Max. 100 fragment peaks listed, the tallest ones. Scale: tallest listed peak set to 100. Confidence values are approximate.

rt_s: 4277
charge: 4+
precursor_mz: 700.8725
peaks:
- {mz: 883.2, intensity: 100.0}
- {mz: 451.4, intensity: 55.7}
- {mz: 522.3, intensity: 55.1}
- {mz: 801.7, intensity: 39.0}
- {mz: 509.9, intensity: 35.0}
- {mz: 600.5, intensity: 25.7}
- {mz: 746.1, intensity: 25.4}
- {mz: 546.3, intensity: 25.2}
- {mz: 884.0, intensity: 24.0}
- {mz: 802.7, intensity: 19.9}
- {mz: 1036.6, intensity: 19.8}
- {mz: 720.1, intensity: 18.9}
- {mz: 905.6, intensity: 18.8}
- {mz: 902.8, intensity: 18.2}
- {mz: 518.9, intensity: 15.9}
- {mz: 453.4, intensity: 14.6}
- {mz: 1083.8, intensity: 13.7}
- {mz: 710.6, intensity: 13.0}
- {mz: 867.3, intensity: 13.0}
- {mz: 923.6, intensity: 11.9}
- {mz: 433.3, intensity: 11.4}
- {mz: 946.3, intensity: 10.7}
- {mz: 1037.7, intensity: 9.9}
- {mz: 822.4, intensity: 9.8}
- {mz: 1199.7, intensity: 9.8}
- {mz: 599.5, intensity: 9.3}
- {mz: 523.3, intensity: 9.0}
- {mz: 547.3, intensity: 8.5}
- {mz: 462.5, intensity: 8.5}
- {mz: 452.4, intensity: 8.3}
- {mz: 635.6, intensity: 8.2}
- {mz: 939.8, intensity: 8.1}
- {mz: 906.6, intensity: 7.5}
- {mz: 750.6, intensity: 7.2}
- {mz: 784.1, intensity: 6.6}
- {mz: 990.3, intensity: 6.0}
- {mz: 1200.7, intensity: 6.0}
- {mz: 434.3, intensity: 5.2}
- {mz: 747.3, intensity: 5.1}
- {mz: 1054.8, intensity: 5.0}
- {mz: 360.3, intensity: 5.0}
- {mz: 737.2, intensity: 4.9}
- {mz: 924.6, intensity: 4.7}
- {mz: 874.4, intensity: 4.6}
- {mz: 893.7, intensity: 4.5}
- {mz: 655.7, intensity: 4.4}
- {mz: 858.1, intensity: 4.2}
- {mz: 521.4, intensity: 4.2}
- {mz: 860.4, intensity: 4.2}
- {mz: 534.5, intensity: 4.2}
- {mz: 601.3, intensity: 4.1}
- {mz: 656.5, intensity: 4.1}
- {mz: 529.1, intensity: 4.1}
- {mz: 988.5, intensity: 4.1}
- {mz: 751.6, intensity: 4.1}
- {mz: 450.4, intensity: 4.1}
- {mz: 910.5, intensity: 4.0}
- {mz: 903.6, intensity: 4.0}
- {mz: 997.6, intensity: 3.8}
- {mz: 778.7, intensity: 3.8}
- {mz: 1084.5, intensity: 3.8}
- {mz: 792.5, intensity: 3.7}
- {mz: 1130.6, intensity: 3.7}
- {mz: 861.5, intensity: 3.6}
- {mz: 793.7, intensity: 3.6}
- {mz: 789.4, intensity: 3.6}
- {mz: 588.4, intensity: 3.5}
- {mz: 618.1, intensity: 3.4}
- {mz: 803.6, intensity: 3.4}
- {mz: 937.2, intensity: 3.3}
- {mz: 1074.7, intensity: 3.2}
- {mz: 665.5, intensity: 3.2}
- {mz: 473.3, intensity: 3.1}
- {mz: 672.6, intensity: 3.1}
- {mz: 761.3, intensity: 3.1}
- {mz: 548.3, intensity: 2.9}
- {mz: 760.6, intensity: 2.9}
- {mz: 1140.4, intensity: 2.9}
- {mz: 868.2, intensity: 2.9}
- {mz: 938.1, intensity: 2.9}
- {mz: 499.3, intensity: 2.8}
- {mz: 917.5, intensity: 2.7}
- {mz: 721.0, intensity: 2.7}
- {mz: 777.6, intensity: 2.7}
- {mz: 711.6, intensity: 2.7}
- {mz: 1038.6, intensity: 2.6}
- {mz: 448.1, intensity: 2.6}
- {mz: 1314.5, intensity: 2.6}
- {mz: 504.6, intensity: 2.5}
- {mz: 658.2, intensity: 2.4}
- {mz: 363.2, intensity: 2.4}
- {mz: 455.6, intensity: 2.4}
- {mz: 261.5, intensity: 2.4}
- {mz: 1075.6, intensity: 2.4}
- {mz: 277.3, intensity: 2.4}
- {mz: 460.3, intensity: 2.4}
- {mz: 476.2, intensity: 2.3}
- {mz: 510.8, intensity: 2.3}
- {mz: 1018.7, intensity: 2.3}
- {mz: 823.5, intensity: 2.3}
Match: [iTRAQ8plex]-QIFETIYYGALEASC[Carbamidomethyl]DLAK[iTRAQ8plex]
Conf.: near certain, 99%
Modifications: an iTRAQ 8-plex tag on the N-terminus, carbamidomethylation on C15 and an iTRAQ 8-plex tag on K19; Molecular formula: C113[13C]14H198N28[15N]2O38S; Calculated monoisotopic mass: 2799.4614 Da; Mass error: -0.2 ppm; Explained intensity: 67%; Protein match: Ribonucleoside-diphosphate reductase (Rrm1, A0A8I5Y915); Position in protein: 534-552
Peak identities:
- y1, 451.4
- y2, 522.3
- y3, 635.6
- y4, 750.6
- y5, 910.5
- y6, 997.6
- y8^2, 599.5
- y11^2, 720.1
- y12^2, 801.7
- y13^2, 883.2
- y14^2, 939.8
- b1, 433.3
- b2, 546.3
- b4, 822.4
- b5, 923.6
- b5^2, 462.5
- b6, 1036.6
- b6^2, 518.9
- b7, 1199.7
- b7^2, 600.5
- b9^2, 710.6
- b10^2, 746.1
- b12^2, 867.3
- b13^2, 902.8
- b14^2, 946.3
- b16^2, 1083.8
- b5-18, 905.6
- a3, 665.5
- y1+i, 452.4
- y2+i, 523.3
- b2+i, 547.3
- y4+i, 751.6
- b4+i, 823.5
- b5+i, 924.6
- b6+i, 1037.7
- b7+i, 1200.7

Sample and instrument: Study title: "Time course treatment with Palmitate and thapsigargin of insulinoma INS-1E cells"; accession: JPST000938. The origin of the sample is Rattus rattus. Sample conditions: material: INS-1E insulinoma cells; strain: INS-1E. Enzyme: trypsin. Spectra were acquired by CID fragmentation; the instrument was LTQ Orbitrap Velos. Fragments were measured at unit resolution, so match them within 0.5 m/z.